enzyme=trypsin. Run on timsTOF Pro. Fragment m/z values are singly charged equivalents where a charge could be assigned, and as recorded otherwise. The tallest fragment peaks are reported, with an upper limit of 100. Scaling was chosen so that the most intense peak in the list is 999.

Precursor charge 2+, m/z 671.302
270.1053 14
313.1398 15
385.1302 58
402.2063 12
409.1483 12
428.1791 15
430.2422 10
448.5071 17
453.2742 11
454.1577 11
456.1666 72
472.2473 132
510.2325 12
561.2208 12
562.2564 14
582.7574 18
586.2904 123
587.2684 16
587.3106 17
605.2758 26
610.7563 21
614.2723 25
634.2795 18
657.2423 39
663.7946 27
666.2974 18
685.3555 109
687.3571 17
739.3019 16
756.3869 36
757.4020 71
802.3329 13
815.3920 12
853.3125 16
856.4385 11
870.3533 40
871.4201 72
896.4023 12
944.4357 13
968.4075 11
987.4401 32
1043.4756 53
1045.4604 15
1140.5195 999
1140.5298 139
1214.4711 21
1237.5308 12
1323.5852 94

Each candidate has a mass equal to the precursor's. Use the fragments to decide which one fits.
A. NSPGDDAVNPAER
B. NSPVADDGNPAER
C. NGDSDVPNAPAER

Chosen: A (NSPGDDAVNPAER). Count of matched b and y ions: 10 for A, 6 for B and 3 for C.

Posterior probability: 99%
Identified fragments: internal-PGD = 270.1053 | internal-PGDD = 385.1302 | b5-NH3 = 454.1577 | internal-PGDDA = 456.1666 | y4 = 472.2473 | y11-NH3²⁺ = 562.2564 | y5 = 586.2904 | y12-H2O²⁺ = 605.2758 | y12²⁺ = 614.2723 | b7 = 657.2423 | y6 = 685.3555 | y7 = 756.3869 | b9 = 870.3533 | y8 = 871.4201 | y10 = 1043.4756 | y11 = 1140.5298